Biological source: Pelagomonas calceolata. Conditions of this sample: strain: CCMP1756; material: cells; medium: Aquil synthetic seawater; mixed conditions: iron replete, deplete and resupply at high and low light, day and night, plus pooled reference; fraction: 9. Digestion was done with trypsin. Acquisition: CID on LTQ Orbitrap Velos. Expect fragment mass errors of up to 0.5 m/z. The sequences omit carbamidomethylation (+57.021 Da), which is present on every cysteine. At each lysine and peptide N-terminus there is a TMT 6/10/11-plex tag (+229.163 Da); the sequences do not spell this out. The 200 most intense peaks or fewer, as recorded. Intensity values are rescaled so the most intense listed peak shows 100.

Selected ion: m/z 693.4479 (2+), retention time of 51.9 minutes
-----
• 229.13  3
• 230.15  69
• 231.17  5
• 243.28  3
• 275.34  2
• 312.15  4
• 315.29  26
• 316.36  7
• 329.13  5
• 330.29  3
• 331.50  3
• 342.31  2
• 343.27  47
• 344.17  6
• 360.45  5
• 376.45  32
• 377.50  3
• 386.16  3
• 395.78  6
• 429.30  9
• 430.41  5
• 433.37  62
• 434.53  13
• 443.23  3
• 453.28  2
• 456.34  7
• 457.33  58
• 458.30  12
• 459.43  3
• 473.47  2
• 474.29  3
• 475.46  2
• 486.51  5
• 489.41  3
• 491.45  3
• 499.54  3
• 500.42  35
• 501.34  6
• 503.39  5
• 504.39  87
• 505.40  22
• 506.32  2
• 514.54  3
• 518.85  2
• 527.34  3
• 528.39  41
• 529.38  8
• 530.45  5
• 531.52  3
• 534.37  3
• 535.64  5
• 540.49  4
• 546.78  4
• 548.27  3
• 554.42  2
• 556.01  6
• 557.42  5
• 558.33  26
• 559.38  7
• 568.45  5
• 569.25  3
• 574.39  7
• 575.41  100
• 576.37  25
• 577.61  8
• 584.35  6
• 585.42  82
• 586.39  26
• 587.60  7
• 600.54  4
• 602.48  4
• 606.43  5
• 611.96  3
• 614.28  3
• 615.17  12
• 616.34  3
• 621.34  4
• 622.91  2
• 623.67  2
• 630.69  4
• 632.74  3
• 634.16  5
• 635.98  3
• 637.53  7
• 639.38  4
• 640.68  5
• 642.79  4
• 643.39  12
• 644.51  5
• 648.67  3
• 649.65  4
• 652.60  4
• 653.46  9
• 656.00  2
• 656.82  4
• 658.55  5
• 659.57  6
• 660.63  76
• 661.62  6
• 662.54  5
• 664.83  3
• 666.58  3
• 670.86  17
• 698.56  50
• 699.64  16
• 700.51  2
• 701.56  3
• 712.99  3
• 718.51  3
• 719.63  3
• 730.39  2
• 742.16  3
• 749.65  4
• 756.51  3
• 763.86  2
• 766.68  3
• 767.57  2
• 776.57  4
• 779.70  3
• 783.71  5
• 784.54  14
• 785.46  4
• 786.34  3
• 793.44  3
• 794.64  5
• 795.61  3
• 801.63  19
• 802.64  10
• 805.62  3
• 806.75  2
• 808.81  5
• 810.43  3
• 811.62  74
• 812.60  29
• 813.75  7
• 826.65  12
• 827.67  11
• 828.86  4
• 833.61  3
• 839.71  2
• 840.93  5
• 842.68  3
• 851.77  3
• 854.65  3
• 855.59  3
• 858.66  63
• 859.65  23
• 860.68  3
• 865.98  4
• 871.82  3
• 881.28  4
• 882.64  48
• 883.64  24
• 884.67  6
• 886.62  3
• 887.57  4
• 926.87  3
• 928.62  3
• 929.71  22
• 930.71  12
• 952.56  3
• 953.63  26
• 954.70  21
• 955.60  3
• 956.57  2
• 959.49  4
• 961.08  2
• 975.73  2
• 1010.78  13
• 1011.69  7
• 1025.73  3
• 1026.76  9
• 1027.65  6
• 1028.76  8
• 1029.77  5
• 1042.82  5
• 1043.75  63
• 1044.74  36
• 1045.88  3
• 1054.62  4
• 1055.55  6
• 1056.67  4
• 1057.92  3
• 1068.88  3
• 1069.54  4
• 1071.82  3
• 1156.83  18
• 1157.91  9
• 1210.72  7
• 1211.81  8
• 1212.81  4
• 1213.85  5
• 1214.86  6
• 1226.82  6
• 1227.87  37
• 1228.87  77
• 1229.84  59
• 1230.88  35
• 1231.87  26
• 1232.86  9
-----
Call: INAGLLAAGK, 99%
Elemental formula: C57[13C]8H114N14[15N]2O16
Calculated monoisotopic mass: 1384.8808 Da
Mass error: +0.3 ppm
Share of listed intensity explained: 55%
Cleavages seen: 9 of 9
From protein: subtilisin (PECAL_3P14610, A0A8J2SES2)
Neutral mass: 1384.881 Da
Ion assignments: y1 = 376.45 | y2 = 433.37 | y3 = 504.39 | y4 = 575.41 | y6 = 801.63 | y7 = 858.66 | y8 = 929.71 | y9 = 1043.75 | b1 = 343.27 | b2 = 457.33 | b3 = 528.39 | b4 = 585.42 | b5 = 698.56 | b6 = 811.62 | b7 = 882.64 | b8 = 953.63 | b9 = 1010.78 | y4-NH3 = 558.33 | y6-NH3 = 784.54 | y9-NH3 = 1026.76 | b4-NH3 = 568.45 | a1 = 315.29 | a2 = 429.30 | a3 = 500.42 | y1 M+1 = 377.50 | y2 M+1 = 434.53 | b2 M+1 = 458.30 | y3 M+1 = 505.40 | b3 M+1 = 529.38 | y4-NH3 M+1 = 559.38 | y4 M+1 = 576.37 | b4 M+1 = 586.39 | b5 M+1 = 699.64 | y6-NH3 M+1 = 785.46 | y6 M+1 = 802.64 | b6 M+1 = 812.60 | y7 M+1 = 859.65 | b7 M+1 = 883.64 | y8 M+1 = 930.71 | b9 M+1 = 1011.69 | y9-NH3 M+1 = 1027.65 | y9 M+1 = 1044.74